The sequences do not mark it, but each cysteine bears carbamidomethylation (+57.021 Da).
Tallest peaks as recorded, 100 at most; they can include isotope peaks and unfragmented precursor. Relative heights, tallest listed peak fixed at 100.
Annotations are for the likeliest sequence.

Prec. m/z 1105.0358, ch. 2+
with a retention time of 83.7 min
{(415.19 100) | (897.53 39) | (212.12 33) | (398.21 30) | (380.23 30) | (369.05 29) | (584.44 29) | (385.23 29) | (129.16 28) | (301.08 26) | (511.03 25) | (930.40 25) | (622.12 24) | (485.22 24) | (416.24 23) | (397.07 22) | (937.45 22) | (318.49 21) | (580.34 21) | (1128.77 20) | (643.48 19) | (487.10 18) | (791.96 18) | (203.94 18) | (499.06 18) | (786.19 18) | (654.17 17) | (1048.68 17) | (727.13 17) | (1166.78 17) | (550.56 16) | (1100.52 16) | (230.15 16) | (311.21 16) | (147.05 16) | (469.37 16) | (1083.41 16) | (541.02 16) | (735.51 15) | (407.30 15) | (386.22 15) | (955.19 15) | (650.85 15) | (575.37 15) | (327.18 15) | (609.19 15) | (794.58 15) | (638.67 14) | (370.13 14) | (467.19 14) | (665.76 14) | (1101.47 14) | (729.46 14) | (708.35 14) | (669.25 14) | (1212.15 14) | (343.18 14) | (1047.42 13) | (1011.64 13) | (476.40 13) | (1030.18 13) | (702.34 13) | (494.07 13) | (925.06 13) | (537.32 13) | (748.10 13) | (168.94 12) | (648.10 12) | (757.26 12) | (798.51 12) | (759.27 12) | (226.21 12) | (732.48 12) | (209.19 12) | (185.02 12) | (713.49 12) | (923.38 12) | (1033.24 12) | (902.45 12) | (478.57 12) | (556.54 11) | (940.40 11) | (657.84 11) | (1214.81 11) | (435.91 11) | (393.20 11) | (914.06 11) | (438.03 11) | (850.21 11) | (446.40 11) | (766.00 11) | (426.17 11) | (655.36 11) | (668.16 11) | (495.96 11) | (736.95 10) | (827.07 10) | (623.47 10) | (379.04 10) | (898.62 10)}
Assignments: 147.05 [y1] | 203.94 [y2] | 415.19 [y4] | 702.34 [y7] | 930.40 [y9] | 1100.52 [y11] | 230.15 [b2] | 129.16 [y1-H2O] | 212.12 [b2-H2O] | 398.21 [b4-H2O] | 485.22 [b5-H3PO4] | 654.17 [a6] | 1101.47 [y11+i]
Candidate peptides: {"TKEGS[+79.9663]VEAINAVNNSSLPNGK": "toss-up", "T[+79.9663]KEGSVEAINAVNNSSLPNGK": "long shot", "TKEGSVEAINAVNNSS[+79.9663]LPNGK": "long shot", "TKEGSVEAINAVNNS[+79.9663]SLPNGK": "long shot"}
From protein: UBP3-associated protein BRE5 (BRE5, P53741)
Protein's organism: Saccharomyces cerevisiae
Neutral mass: 2208.057 Da

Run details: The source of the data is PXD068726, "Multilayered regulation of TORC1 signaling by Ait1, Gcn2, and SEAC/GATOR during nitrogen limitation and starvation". The biological source of the sample is Saccharomyces cerevisiae. Protein cleavage by trypsin. The instrument used was Orbitrap Fusion Lumos. Fragment tolerance: 0.5 m/z.